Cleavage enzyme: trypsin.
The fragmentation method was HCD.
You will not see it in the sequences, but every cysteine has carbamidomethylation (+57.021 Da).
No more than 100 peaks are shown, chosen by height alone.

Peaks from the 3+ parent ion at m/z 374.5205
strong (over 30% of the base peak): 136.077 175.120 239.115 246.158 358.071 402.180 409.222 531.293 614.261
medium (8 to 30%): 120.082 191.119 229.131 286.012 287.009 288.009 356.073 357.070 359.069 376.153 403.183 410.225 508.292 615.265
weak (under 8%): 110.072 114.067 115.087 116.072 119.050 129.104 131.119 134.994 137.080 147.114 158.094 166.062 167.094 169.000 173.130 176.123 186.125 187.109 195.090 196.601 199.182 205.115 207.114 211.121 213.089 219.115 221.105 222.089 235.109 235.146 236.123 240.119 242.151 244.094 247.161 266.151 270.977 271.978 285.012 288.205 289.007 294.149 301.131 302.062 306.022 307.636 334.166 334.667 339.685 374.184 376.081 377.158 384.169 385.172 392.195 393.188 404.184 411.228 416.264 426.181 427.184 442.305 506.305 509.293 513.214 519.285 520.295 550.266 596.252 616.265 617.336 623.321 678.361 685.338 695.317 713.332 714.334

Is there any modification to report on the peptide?
No, there is none to report.

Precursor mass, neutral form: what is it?
The value is 1120.540 Da, the product of (m/z − 1.00728) and 3.

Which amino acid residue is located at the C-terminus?
It is arginine (R).

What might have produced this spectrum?
  THYPDVYAR 99%

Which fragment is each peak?
110.07: Imm-H
136.08: Imm-Y
137.08: Imm-Y isotope
158.09: y1-NH3
175.12: y1
176.12: y1 isotope
196.60: y3-NH3 2+
205.12: y3 2+
207.11: int YA-CO
211.12: a2
213.09: int PD
221.11: b2-H2O
229.13: y2-NH3
235.11: int YA
239.12: b2
240.12: b2 isotope
246.16: y2
247.16: y2 isotope
301.13: int HY
307.64: b5 2+
376.15: int YPD
377.16: int YPD isotope
384.17: b3-H2O
385.17: b3-H2O isotope
392.20: y3-NH3
402.18: b3
403.18: b3 isotope
404.18: b3 2nd isotope
409.22: y3
410.23: y3 isotope
411.23: y3 2nd isotope
508.29: y4
509.29: y4 isotope
513.21: int HYPD
596.25: b5-H2O
614.26: b5
615.27: b5 isotope
616.27: b5 2nd isotope
623.32: y5
685.34: a6
695.32: b6-H2O
713.33: b6
714.33: b6 isotope